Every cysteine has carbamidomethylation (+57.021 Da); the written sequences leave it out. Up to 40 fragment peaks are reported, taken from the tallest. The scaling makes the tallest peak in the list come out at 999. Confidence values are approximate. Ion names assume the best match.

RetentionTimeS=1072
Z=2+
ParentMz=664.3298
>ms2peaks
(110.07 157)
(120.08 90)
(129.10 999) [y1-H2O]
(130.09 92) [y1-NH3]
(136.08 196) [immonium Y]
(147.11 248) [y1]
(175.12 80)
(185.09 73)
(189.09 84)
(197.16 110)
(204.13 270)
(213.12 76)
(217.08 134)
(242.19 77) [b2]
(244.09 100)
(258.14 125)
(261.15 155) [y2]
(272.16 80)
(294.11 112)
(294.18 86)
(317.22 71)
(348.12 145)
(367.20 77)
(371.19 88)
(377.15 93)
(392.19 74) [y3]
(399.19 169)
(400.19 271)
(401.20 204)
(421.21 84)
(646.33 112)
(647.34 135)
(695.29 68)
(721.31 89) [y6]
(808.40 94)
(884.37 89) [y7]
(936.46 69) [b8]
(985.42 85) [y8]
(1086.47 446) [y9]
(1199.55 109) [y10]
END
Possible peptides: {"KITTYEEAMNK": "99%"}
Chemical formula: C57H94N14O20S
Calculated mass: 1326.6490 Da
Error: -2.9 ppm
Backbone bonds with an ion: 8 of 10
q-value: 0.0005
Precursor neutral mass: 1326.645 Da
Order taken from the database: E6-A8

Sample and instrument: Species sampled: Actinia fragacea. Proteins were subjected to digestion with trypsin. The mass spectrometer used for acquisition was Q Exactive HF.